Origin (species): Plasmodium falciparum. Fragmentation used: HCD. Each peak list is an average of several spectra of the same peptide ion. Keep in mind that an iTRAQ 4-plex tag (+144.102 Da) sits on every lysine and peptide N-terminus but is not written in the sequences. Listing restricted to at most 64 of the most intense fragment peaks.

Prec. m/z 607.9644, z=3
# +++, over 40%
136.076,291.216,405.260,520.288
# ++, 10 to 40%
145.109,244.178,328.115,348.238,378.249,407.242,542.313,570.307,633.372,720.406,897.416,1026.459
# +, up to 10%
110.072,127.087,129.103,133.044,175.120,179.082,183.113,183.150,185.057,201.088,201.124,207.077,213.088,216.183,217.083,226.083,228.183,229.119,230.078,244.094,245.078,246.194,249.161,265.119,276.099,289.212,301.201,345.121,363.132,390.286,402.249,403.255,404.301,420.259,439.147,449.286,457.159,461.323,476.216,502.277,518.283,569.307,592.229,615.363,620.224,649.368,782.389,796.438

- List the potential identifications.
  VYYPDDEYIDGGK
Confidence: very strong

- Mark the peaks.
  imm Y at 136.076, intact tag at 145.109, int. ID-CO at 201.124, int. PD at 213.088, a1 at 216.183, int. DE-CO at 217.083, int. ID at 229.119, int. DGG at 230.078, b1 at 244.178, int. DE at 245.078, y1 at 291.216, int. PDD at 328.115, y2 at 348.238, y3 at 405.260, b2 at 407.242, int. PDDE at 457.159, y4-H2O at 502.277, y4 at 520.288, a3 at 542.313, b3 at 570.307, y5-H2O at 615.363, int. PDDEY at 620.224, y5 at 633.372, b5 at 782.389, y6 at 796.438, b6 at 897.416, b7 at 1026.459

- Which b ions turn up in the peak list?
  b1, b2, b3, b5, b6 and b7.